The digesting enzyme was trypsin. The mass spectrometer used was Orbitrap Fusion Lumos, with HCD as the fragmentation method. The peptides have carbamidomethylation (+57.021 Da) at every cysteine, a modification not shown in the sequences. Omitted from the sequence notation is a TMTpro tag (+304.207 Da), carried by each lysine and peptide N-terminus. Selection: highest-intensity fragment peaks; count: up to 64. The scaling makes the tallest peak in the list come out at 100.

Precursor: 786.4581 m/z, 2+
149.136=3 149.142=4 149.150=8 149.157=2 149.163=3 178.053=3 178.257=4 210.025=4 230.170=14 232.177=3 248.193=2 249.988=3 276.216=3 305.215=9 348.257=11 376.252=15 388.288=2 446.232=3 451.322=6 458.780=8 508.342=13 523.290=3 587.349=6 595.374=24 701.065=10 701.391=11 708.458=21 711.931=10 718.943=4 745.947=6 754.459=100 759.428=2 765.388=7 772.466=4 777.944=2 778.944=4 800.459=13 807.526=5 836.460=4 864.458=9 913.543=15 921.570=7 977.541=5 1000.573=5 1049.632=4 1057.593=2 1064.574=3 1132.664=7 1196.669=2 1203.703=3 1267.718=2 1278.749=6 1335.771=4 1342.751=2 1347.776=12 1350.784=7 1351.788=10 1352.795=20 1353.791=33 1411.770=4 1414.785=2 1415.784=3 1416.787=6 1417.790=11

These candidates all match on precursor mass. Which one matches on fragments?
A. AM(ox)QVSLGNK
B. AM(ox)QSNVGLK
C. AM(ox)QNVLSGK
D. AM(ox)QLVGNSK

C, peptide AM(ox)QNVLSGK. Matched ions (b and y): 6 for A, 6 for B, 14 for C and 6 for D.

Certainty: 0.99
Annotated peaks: 305.215 is whole tag, 348.257 is a1, 376.252 is b1, 451.322 is y1, 508.342 is y2, 523.290 is b2, 587.349 is b3-CH4SO, 595.374 is y3, 701.391 is b4-CH4SO, 708.458 is y4, 754.459 is precursor-CH4SO^2+, 765.388 is b4, 777.944 is precursor-NH3^2+, 800.459 is b5-CH4SO, 807.526 is y5, 836.460 is a5, 864.458 is b5, 913.543 is b6-CH4SO, 921.570 is y6, 977.541 is b6, 1000.573 is b7-CH4SO, 1049.632 is y7, 1057.593 is b8-CH4SO, 1064.574 is b7, 1132.664 is y8-CH4SO, 1196.669 is y8